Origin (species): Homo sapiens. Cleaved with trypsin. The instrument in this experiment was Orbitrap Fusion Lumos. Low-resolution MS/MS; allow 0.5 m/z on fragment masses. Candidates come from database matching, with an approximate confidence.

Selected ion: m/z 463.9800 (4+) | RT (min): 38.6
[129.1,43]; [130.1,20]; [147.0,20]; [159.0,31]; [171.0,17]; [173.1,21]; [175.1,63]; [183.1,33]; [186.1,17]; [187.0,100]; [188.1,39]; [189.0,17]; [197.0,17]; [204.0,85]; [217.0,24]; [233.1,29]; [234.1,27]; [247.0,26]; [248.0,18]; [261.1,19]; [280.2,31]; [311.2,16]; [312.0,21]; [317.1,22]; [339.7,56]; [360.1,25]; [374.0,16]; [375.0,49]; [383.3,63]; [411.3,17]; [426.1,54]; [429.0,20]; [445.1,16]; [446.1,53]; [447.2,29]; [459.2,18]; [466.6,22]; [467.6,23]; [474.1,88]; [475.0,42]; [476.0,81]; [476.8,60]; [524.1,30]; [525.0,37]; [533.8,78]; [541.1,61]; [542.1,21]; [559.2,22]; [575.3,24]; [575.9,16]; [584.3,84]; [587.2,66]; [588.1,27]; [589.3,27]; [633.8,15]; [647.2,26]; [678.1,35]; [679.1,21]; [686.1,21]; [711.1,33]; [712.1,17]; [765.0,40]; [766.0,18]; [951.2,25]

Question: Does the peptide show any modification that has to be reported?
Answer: Yes, the peptide is modified: oxidation on M3.

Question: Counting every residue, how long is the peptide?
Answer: Residues: 16.

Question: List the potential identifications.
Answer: KVM[+15.9949]VIVTDGESHDNHR (near certain)

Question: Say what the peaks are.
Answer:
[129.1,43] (unassigned); [130.1,20] (unassigned); [147.0,20] (unassigned); [159.0,31] (unassigned); [171.0,17] (unassigned); [173.1,21] (unassigned); [175.1,63] (y1); [183.1,33] (unassigned); [186.1,17] (unassigned); [187.0,100] (unassigned); [188.1,39] (unassigned); [189.0,17] (unassigned); [197.0,17] (unassigned); [204.0,85] (unassigned); [217.0,24] (unassigned); [233.1,29] (unassigned); [234.1,27] (unassigned); [247.0,26] (unassigned); [248.0,18] (unassigned); [261.1,19] (unassigned); [280.2,31] (unassigned); [311.2,16] (unassigned); [312.0,21] (y2); [317.1,22] (unassigned); [339.7,56] (y5++); [360.1,25] (unassigned); [374.0,16] (unassigned); [375.0,49] (b3); [383.3,63] (unassigned); [411.3,17] (unassigned); [426.1,54] (y3); [429.0,20] (unassigned); [445.1,16] (unassigned); [446.1,53] (unassigned); [447.2,29] (unassigned); [459.2,18] (unassigned); [466.6,22] (unassigned); [467.6,23] (unassigned); [474.1,88] (b4); [475.0,42] (unassigned); [476.0,81] (y8++); [476.8,60] (unassigned); [524.1,30] (unassigned); [525.0,37] (unassigned); [533.8,78] (y9++); [541.1,61] (y4); [542.1,21] (y4 isotope); [559.2,22] (a5); [575.3,24] (unassigned); [575.9,16] (unassigned); [584.3,84] (y10++); [587.2,66] (b5); [588.1,27] (unassigned); [589.3,27] (unassigned); [633.8,15] (y11++); [647.2,26] (unassigned); [678.1,35] (y5); [679.1,21] (unassigned); [686.1,21] (b6); [711.1,33] (unassigned); [712.1,17] (unassigned); [765.0,40] (y6); [766.0,18] (y6 isotope); [951.2,25] (y8)

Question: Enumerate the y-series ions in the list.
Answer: y1, y2, y3, y4, y5, y6, y8, y9, y10 and y11.

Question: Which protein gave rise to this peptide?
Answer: Integrin alpha-1 (ITGA1, P56199), residues 274 to 289.